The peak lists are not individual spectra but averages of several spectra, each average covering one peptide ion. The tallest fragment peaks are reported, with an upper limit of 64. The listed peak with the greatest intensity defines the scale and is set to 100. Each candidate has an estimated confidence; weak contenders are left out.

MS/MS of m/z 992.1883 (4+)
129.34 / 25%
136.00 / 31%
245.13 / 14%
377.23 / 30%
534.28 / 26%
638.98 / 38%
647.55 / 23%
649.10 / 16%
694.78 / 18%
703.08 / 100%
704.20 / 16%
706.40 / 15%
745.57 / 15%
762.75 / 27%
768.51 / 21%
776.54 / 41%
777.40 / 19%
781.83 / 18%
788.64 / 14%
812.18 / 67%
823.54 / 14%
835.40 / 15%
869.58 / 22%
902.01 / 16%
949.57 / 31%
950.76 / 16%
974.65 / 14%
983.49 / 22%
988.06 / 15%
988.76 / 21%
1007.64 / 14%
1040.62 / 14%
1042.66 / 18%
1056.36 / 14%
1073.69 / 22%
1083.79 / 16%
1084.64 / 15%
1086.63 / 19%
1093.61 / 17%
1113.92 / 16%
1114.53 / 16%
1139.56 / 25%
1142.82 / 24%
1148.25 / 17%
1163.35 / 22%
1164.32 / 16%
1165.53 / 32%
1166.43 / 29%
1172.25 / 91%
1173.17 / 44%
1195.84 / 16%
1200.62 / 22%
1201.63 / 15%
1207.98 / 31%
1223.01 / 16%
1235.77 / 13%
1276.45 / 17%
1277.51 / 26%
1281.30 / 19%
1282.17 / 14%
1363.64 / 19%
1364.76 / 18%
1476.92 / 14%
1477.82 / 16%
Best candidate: FNDFYHDTVHQFAPTYN[Deamidated]EYVLYNHNEGDSAQTK, probability 60%; or FNDFYHDTVHQFAPTYNEYVLYN[Deamidated]HNEGDSAQTK, probability 20%; or FNDFYHDTVHQ[Deamidated]FAPTYNEYVLYNHNEGDSAQTK, probability 10%
Ion assignments, taking the likeliest candidate: 534.28 y5 | 706.40 y7 +GD | 835.40 y8 +E | 949.57 y9 +N | 1086.63 y10 +H | 1200.62 y11 +N | 1363.64 y12 +Y | 788.64 y14++ +VL | 1073.69 y18++ | 1172.25 y20++ +PT | 1207.98 y21++ +A | 1235.77 y31+++ | 377.23 b3 +FND | 1040.62 b8 | 1139.56 b9 +V | 638.98 b10++ +H | 703.08 b11++ +Q | 776.54 b12++ +F | 812.18 b13++ +A | 1114.53 b18++ | 245.13 b2-NH3 | 988.06 p-H2O++++ | 136.00 immonium Y | 950.76 y9 isotope | 1201.63 y11 isotope | 1364.76 y12 isotope

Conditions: Material from Zea mays was analysed. Fragmentation: HCD. Fragments were measured at unit resolution, so match them within 0.5 m/z.